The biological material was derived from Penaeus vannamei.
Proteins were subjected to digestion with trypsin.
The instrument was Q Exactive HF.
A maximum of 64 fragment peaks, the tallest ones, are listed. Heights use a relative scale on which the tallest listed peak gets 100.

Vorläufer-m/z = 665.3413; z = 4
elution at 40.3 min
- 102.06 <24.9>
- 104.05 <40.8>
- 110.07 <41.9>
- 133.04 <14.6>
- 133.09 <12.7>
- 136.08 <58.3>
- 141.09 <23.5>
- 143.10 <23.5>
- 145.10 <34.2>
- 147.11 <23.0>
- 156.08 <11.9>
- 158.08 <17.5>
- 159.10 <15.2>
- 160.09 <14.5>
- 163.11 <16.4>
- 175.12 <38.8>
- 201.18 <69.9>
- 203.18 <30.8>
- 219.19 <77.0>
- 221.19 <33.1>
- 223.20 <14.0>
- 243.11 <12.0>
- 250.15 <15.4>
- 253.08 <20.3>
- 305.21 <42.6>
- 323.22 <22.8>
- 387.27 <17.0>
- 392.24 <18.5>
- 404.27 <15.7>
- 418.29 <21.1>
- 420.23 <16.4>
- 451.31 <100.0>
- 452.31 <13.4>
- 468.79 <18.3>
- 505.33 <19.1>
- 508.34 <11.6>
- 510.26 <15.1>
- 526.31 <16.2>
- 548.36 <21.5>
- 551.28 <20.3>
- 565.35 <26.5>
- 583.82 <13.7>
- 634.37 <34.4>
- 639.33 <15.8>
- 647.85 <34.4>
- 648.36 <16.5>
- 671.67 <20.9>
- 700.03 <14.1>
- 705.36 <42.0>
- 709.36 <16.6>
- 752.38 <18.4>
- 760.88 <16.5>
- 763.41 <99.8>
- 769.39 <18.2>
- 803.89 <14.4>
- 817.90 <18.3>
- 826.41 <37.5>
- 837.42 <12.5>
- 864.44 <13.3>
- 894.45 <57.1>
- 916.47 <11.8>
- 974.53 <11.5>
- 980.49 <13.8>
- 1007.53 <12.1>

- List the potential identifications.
  (itraq8)-SLEEMINQDQDDESLRK(itraq8)
How sure: 0.99
Other possibilities: none

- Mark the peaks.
  immonium E: 102.06
immonium M: 104.05
b1: 392.24
y4^2: 404.27
y1: 451.31
y5^2: 468.79
b2: 505.33
y6^2: 526.31
y11^3: 551.28
y7^2: 583.82
b3: 634.37
y8-NH3^2: 639.33
y8^2: 647.85
y9^2: 705.36
y10-NH3^2: 760.88
b4: 763.41
y10^2: 769.39
y11-NH3^2: 817.90
y11^2: 826.41
b5: 894.45
b6: 1007.53

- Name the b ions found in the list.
  b1, b2, b3, b4, b5 and b6.

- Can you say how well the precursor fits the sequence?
  The error is -2.5 ppm relative to the theoretical m/z of 665.3430.